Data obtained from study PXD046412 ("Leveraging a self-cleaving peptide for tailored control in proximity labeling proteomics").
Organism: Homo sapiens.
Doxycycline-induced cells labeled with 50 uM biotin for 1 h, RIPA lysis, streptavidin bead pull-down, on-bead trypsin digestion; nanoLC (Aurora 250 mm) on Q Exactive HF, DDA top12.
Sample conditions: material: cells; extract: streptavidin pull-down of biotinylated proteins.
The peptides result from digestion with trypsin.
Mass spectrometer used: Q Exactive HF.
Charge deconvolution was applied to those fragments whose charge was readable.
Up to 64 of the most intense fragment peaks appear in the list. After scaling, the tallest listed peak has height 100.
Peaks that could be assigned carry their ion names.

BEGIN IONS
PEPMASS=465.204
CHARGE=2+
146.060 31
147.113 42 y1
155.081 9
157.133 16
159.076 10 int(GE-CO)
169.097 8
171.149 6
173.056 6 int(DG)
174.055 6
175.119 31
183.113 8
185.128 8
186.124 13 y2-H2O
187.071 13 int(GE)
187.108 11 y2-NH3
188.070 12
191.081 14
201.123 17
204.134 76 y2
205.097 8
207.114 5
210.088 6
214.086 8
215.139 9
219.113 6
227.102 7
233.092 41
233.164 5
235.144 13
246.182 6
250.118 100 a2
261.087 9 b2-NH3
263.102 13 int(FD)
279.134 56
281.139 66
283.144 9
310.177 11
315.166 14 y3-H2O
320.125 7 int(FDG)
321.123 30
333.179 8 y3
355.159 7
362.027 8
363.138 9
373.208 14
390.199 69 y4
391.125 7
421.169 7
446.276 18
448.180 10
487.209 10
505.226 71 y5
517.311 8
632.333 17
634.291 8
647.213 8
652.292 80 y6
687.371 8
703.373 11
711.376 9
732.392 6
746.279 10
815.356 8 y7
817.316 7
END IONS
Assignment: NYFDGEGK
Assignment confidence: near certain, 99%
Modified residues: none
Molecular formula: C41H56N10O15
Monoisotopic mass: 928.3927 Da
Backbone bonds with an ion: 7 of 7
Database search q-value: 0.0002
Protein: Kinesin-like protein KIF23 (KIF23, Q02241)
Position in protein: 399-406
Observed mass: 928.393 Da
Order not fixed by the main ion series: none